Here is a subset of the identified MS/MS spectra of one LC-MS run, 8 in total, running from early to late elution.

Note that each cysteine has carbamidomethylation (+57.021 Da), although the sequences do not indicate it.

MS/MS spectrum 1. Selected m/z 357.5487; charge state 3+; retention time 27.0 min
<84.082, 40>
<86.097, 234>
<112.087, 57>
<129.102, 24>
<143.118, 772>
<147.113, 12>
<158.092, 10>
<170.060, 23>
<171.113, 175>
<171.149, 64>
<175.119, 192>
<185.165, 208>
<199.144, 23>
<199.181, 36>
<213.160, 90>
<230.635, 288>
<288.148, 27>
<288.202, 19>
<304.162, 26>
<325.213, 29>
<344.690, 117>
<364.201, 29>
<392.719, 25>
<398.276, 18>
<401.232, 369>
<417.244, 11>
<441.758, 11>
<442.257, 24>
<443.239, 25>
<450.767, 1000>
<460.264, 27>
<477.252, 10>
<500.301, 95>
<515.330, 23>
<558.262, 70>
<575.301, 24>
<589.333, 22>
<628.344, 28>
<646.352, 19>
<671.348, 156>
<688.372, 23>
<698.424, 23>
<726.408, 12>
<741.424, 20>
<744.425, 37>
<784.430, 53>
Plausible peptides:
#1 AVVLLDRER: 99%
Modified residues: none
Calculated monoisotopic mass: 1069.6244 Da
Mass error: -0.1 ppm
Residues whose order the peaks leave open: none
Annotation:
86.097  imm. L/I
112.087  imm. R-17
143.118  a2
158.092  y1-17
171.113  b2
171.149  internal VV-28
175.119  y1
185.165  internal VL-28
199.144  internal VV
213.160  internal VL
230.635  y3^2
288.148  y4^2
304.162  y2
344.690  y5^2
392.719  y6-17^2
401.232  y6^2
441.758  y7-18^2
443.239  y3-17
450.767  y7^2
460.264  y3
500.301  y8^2
558.262  y4-17
671.348  y5-17
688.372  y5
784.430  y6-17

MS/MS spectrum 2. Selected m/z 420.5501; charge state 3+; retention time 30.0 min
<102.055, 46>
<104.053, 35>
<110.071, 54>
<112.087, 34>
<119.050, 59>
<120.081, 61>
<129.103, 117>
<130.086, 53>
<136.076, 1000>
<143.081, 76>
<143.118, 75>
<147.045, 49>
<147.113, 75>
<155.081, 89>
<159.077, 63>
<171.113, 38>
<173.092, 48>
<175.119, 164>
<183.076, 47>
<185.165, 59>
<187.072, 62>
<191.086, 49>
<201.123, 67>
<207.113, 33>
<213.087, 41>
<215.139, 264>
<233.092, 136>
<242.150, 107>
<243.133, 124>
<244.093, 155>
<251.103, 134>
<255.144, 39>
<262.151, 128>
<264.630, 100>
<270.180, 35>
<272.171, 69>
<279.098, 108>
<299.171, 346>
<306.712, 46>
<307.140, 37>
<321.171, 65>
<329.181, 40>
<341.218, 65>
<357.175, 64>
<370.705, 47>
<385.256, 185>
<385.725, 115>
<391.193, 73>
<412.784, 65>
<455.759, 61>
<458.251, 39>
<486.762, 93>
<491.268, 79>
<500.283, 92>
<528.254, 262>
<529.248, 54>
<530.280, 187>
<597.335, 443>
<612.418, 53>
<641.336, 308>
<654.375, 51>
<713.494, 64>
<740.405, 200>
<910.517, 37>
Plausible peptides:
#1 YDAGLVIHESR: 99%
Modified residues: none
Calculated monoisotopic mass: 1258.6306 Da
Mass error: -1.7 ppm
Residues whose order the peaks leave open: Y1-D2, G4-L5
Annotation:
102.055  imm. E
110.071  imm. H
112.087  imm. R-17
136.076  imm. Y
175.119  y1
242.150  internal AGL
244.093  internal DAG
251.103  a2
262.151  y2
264.630  y4^2
270.180  internal GLV
279.098  b2
321.171  y5^2
341.218  internal AGLV
357.175  internal DAGL
370.705  y6^2
391.193  y3
455.759  y8^2
528.254  y4
641.336  y5
740.405  y6
910.517  y8

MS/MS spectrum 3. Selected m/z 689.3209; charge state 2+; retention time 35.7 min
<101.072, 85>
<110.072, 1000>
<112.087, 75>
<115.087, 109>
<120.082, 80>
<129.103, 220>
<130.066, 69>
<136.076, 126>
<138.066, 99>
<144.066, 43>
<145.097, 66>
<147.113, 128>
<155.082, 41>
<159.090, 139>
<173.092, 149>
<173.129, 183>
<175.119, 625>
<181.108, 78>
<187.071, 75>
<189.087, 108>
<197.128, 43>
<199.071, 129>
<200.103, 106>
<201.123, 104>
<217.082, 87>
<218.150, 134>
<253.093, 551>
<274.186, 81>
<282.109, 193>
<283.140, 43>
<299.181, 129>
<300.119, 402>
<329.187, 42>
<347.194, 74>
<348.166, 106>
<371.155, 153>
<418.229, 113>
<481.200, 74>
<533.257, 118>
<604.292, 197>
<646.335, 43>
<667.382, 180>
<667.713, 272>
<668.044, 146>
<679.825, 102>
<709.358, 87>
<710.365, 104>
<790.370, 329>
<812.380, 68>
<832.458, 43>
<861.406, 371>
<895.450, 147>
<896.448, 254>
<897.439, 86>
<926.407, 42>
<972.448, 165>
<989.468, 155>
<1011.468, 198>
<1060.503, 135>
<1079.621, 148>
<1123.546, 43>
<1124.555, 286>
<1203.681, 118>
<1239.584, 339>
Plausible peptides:
#1 DTTAQAWADAEAK: 99%
Modified residues: none
Calculated monoisotopic mass: 1376.6208 Da
Mass error: +4.7 ppm
Residues whose order the peaks leave open: D1-T2
Annotation:
101.072  imm. Q
129.103  y1-18
147.113  y1
159.090  imm. W
189.087  a2
199.071  b2-18
201.123  y2-17
217.082  b2
218.150  y2
300.119  b3-18
347.194  y3
371.155  b4-18
418.229  y4
533.257  y5
604.292  y6
790.370  y7
861.406  y8
972.448  y9-17
989.468  y9
1060.503  y10

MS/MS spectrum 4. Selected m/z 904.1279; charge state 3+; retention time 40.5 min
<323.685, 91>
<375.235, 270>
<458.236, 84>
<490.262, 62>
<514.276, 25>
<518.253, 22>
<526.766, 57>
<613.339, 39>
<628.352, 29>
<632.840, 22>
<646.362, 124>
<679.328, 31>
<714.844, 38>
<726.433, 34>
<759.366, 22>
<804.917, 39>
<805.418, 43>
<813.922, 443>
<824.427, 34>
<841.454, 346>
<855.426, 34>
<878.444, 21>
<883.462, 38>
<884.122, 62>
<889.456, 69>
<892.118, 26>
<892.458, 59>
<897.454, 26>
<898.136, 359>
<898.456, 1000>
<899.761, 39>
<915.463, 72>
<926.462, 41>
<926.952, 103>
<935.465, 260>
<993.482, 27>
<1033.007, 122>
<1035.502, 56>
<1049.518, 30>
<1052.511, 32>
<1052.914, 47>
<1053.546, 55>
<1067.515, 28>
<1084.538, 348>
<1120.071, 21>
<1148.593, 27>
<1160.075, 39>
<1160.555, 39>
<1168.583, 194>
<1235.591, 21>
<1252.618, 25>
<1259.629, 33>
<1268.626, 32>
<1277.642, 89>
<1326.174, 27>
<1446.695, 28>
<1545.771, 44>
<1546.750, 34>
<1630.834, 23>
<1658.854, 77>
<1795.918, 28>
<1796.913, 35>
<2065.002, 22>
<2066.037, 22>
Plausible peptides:
#1 RGGTAAVLDQDFGSAVIHPGDRDLSR: 99%
Modified residues: none
Calculated monoisotopic mass: 2709.3583 Da
Mass error: +1.3 ppm
Residues whose order the peaks leave open: G2-A6, Q10-D11, F12-A15, P19-D21, L24-S25
Annotation:
323.685  y5^2
375.235  y3
458.236  y8^2
490.262  y4
514.276  b6
518.253  y9-17^2
526.766  y9^2
613.339  b7
628.352  y5-18
632.840  y11^2
646.362  y5
679.328  b14-18^2
714.844  b15-18^2
726.433  b8
804.917  y15-18^2
805.418  y15-17^2
813.922  y15^2
824.427  b9-17
841.454  b9
889.456  b18-18^2
897.454  y8-18
898.456  b18^2
915.463  y8
926.462  y17-18^2
926.952  y17-17^2
935.465  y17^2
1033.007  b21^2
1035.502  y9-17
1049.518  y19^2
1052.511  y9
1067.515  b11-17
1084.538  b11
1148.593  y10-17
1168.583  b23^2
1259.629  b25-18^2
1268.626  b25^2
1277.642  y25^2
1446.695  b15
1545.771  b16
1658.854  b17
1795.918  b18
1796.913  b18 M+1
2065.002  b21

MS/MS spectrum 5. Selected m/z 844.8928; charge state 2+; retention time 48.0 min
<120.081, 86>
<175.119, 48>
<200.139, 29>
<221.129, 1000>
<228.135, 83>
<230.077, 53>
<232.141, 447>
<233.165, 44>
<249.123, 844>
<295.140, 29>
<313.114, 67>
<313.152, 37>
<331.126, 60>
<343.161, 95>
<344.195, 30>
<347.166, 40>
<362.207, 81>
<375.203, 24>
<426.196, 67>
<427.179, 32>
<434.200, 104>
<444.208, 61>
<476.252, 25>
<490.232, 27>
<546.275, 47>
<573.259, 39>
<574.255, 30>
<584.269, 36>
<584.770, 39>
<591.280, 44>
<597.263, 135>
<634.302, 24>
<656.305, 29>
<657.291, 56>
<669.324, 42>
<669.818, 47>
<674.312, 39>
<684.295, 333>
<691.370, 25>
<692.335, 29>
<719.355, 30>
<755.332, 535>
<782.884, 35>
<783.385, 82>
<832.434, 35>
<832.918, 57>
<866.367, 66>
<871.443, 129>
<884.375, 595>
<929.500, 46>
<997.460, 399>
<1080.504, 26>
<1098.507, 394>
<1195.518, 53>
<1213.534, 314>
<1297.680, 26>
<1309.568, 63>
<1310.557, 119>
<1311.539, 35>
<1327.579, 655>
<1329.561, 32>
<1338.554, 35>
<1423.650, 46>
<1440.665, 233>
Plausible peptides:
#1 TFINDTLEASYSDGR: 99%
Modified residues: none
Calculated monoisotopic mass: 1687.7689 Da
Mass error: +1.2 ppm
Residues whose order the peaks leave open: T1-F2
Annotation:
120.081  imm. F
175.119  y1
200.139  internal IN-28
221.129  a2
228.135  internal IN
230.077  internal ND
232.141  y2
249.123  b2
313.114  internal NDT-18
331.126  internal NDT
343.161  internal IND
344.195  b3-18
347.166  y3
362.207  b3
375.203  internal FIN
434.200  y4
444.208  internal INDT
476.252  b4
490.232  y9-18^2
574.255  b5-17
591.280  b5
597.263  y5
674.312  b6-18
684.295  y6
755.332  y7
866.367  y8-18
884.375  y8
997.460  y9
1080.504  y10-18
1098.507  y10
1195.518  y11-18
1213.534  y11
1309.568  y12-18
1310.557  y12-17
1327.579  y12
1440.665  y13

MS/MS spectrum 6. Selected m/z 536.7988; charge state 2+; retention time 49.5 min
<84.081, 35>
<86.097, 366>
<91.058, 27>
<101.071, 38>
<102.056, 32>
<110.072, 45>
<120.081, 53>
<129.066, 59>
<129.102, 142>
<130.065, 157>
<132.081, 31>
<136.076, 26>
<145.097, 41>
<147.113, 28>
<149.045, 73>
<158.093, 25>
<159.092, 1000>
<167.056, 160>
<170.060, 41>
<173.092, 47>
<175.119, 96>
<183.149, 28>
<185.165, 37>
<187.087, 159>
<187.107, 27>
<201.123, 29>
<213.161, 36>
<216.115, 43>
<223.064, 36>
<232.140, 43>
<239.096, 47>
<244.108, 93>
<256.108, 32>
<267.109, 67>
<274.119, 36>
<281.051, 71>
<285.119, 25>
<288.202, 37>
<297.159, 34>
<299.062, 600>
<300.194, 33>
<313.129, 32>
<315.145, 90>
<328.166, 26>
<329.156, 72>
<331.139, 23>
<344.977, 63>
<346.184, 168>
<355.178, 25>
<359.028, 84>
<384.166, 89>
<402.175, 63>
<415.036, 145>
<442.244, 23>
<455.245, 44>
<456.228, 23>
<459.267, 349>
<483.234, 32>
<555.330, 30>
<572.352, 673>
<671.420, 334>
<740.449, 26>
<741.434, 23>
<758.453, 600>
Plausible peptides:
#1 AGWSVLINGR: 99%
Modified residues: none
Calculated monoisotopic mass: 1071.5825 Da
Mass error: +0.5 ppm
Residues whose order the peaks leave open: A1-G2
Annotation:
86.097  imm. L/I
101.071  a2
129.066  b2
158.093  y1-17
159.092  imm. W
175.119  y1
185.165  internal VL-28
187.107  internal SV
213.161  internal VL
216.115  internal GW-28
232.140  y2
244.108  internal GW
256.108  internal WS-18
274.119  internal WS
300.194  internal SVL
313.129  internal GWS-18
315.145  b3
329.156  y3-17
331.139  internal GWS
346.184  y3
384.166  b4-18
402.175  b4
442.244  y4-17
459.267  y4
483.234  b5-18
555.330  y5-17
572.352  y5
671.420  y6
740.449  y7-18
758.453  y7

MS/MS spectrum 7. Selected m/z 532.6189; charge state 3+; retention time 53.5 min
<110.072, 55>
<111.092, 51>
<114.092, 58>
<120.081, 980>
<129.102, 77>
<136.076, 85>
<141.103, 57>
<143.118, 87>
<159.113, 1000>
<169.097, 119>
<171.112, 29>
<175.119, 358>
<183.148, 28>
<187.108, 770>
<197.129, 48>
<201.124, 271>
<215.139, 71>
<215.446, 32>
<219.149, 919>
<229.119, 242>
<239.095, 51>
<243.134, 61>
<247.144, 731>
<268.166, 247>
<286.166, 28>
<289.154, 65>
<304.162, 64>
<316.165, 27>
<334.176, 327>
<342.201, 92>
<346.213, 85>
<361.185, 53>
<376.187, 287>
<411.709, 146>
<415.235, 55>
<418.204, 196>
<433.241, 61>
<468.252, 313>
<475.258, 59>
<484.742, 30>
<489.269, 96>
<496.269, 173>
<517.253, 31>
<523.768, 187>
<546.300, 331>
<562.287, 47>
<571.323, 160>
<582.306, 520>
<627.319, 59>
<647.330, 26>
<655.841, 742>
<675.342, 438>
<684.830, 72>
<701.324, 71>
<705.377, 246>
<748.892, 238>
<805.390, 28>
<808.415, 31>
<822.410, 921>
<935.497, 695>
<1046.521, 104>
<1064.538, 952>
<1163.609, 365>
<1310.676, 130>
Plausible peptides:
#1 VSVFVELFEKNER: 99%
Modified residues: none
Calculated monoisotopic mass: 1594.8355 Da
Mass error: -0.4 ppm
Residues whose order the peaks leave open: none
Annotation:
120.081  imm. F
159.113  a2
169.097  b2-18
175.119  y1
187.108  b2
201.124  internal VE-28
215.139  internal EL-28
219.149  internal VF-28
229.119  internal VE
243.134  internal EL
247.144  internal VF
268.166  b3-18
304.162  y2
316.165  internal SVF-18
334.176  internal SVF
342.201  internal VEL
346.213  internal VFV
376.187  internal FVE
411.709  y6^2
415.235  b4-18
418.204  y3
433.241  b4
468.252  y7^2
475.258  internal VFVE
489.269  internal FVEL
523.768  y8-18^2
546.300  y4
582.306  y9^2
647.330  y10-17^2
655.841  y10^2
675.342  y5
705.377  y11^2
748.892  y12^2
805.390  y6-17
822.410  y6
935.497  y7
1046.521  y8-18
1064.538  y8
1163.609  y9
1310.676  y10

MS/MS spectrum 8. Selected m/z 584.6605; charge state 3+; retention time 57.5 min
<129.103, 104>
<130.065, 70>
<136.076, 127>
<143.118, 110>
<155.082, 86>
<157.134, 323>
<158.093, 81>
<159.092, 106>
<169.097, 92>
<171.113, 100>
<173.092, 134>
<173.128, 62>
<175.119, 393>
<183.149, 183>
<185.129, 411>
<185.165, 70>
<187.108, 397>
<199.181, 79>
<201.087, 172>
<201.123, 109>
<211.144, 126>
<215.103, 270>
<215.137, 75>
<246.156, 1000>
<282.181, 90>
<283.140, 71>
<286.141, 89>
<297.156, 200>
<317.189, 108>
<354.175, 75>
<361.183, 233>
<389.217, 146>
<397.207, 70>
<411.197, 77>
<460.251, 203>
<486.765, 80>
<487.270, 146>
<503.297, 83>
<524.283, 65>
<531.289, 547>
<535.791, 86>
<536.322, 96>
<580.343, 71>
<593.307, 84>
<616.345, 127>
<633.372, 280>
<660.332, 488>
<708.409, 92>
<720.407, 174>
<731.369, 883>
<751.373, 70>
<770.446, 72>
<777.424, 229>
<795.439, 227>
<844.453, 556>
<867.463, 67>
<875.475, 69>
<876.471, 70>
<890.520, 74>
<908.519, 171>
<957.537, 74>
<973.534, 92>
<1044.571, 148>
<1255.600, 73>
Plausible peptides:
#1 LALGGPAQSLLAEAVDAR: 99%
Modified residues: none
Calculated monoisotopic mass: 1750.9577 Da
Mass error: +1.1 ppm
Residues whose order the peaks leave open: L1-A2, L3-A7
Annotation:
143.118  internal LG-28
155.082  internal GP
157.134  a2
158.093  y1-17
169.097  internal PA
171.113  internal LG
173.092  internal AE-28
173.128  internal SL-28
175.119  y1
185.129  b2
187.108  internal VD-28
201.087  internal AE
201.123  internal SL
215.103  internal VD
246.156  y2
283.140  internal GGPA
286.141  internal AVD
297.156  internal PAQ
354.175  internal GPAQ
361.183  y3
460.251  y4
531.289  y5
580.343  b7
660.332  y6
708.409  b8
731.369  y7
777.424  b9-18
795.439  b9
844.453  y8
908.519  b10
957.537  y9
1044.571  y10

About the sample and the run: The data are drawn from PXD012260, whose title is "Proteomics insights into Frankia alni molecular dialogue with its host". Source species: Frankia alni ACN14a. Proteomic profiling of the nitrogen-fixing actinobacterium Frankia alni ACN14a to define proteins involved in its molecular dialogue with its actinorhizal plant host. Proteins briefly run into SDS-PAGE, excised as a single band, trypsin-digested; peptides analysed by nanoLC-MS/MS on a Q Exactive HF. The sample: strain: ACN14a. Digestion protease: trypsin.